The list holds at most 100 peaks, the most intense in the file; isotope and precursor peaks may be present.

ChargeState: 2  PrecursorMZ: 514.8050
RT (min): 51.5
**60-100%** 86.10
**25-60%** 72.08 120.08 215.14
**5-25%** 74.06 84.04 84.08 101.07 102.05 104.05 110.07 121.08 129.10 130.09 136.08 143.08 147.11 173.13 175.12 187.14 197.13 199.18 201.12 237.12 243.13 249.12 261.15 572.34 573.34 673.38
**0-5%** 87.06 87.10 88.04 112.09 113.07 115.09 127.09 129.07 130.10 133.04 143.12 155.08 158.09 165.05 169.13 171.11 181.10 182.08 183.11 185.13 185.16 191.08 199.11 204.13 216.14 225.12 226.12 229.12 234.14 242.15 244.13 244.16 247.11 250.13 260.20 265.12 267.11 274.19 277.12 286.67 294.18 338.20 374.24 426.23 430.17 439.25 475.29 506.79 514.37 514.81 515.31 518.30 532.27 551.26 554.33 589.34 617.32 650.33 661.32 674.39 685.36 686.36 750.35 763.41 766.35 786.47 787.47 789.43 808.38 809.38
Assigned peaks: 147.11: y1 +K, 261.15: y2 +N, 374.24: y3 +I, 475.29: y4 +T, 572.34: y5 +P, 286.67: y5(2+), 673.38: y6 +T, 786.47: y7 +L, 243.13: b2 +EI, 129.10: y1-H2O, 130.09: y1-NH3, 244.13: y2-NH3, 554.33: y5-H2O, 225.12: b2-H2O, 338.20: b3-H2O, 439.25: b4-H2O, 102.05: a1, 215.14: a2, 171.11: internal TP-CO, 181.10: internal TP-H2O, 199.11: internal TP, 426.23: internal PTIN, 74.06: imm. T, 84.04: imm. E-H2O, 84.08: imm. K-NH3, 86.10: imm. L/I, 87.06: imm. N, 87.10: imm. L/I isotope, 216.14: a2 isotope, 573.34: y5 isotope, 674.39: y6 isotope, 787.47: y7 isotope
Peptide call: EILTPTINK (almost certain)
Mods: none
Chemical formula: C46H81N11O15
Precursor mass error: +4.0 ppm
Bonds covered: 7 of 8
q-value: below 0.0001
Protein's organism: Sparus aurata
Observed mass: 1027.595 Da

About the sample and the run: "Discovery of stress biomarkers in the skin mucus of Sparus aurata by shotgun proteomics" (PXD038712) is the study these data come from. The specimen is from Sparus aurata. Experimental condition: material: skin mucus; treatment: hypoxia. enzyme=trypsin. Instrument of acquisition: Q Exactive.